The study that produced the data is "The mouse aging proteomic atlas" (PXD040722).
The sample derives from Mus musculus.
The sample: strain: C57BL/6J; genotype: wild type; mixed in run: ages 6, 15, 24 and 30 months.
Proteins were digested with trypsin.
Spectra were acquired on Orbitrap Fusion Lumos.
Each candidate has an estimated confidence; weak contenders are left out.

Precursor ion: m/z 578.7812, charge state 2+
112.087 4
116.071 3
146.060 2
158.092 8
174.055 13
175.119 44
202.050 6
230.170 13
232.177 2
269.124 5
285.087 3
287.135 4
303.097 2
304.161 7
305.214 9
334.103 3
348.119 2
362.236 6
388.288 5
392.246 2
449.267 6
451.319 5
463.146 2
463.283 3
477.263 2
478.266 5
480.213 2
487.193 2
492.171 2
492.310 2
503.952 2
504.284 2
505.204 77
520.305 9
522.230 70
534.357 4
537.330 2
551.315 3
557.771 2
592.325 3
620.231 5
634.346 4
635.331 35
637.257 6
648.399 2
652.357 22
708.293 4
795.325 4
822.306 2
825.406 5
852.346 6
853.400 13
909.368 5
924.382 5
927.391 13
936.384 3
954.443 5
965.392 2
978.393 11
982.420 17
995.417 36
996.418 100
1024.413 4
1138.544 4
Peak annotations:
mz,ion
175.119,y_1 +R
304.161,y_2 +E
522.230,y_3 +W(diox)
637.257,y_4 +D
708.293,y_5 +A
795.325,y_6 +S
362.236,b_1 +(tmtpro)-G
449.267,b_2 +S
520.305,b_3 +A
635.331,b_4 +D
853.400,b_5 +W(diox)
158.092,y_1-NH3
287.135,y_2-NH3
505.204,y_3-NH3
620.231,y_4-NH3
492.310,a_3
825.406,a_5
334.103,internal DW(diox)
348.119,internal W(diox)E
463.146,internal DW(diox)E
492.171,internal SADW(diox)
112.087,immonium R-NH3
305.214,whole tag
Ranked matches:
1. (tmtpro)-GSADW(diox)ER	0.90
Molecular formula: C42[13C]7H74N12[15N]2O18
Error: -0.2 ppm
Organism: Mus musculus
Residues the ladder does not order: none